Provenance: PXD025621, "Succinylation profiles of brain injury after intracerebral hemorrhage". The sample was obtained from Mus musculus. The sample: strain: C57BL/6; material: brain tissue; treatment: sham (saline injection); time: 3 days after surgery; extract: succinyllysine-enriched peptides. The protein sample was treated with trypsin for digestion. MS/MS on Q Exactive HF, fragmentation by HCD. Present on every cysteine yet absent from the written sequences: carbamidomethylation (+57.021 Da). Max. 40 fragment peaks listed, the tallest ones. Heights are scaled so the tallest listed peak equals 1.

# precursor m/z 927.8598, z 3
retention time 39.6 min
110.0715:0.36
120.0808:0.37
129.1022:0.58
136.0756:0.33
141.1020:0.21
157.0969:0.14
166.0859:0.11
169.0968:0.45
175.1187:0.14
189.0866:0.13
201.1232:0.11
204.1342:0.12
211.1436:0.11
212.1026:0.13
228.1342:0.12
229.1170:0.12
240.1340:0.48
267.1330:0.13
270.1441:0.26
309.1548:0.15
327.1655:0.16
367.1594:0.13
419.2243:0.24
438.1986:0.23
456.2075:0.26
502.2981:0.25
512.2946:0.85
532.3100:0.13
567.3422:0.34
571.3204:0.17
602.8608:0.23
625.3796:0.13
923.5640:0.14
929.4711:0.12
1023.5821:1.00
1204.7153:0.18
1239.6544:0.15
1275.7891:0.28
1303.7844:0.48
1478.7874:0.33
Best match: GVAGALRPLLQGAVPAASEPPVLDVK[+100.0160]R [weak, 40%]
Observed mass: 2780.558 Da
Explained peaks: 175.1187 (y1), 502.2981 (y3), 1023.5821 (y8), 512.2946 (y8++), 1239.6544 (y10), 1478.7874 (y13), 157.0969 (b2), 228.1342 (b3), 625.3796 (b7), 567.3422 (b12++), 1204.7153 (b13), 602.8608 (b13++), 1303.7844 (b14), 129.1022 (a2), 1275.7891 (a14), 141.1020 (int. PA-CO), 169.0968 (int. PA), 201.1232 (int. LD-CO), 211.1436 (int. PL), 229.1170 (int. LD), 240.1340 (int. PAA), 327.1655 (int. PAAS), 456.2075 (int. PAASE)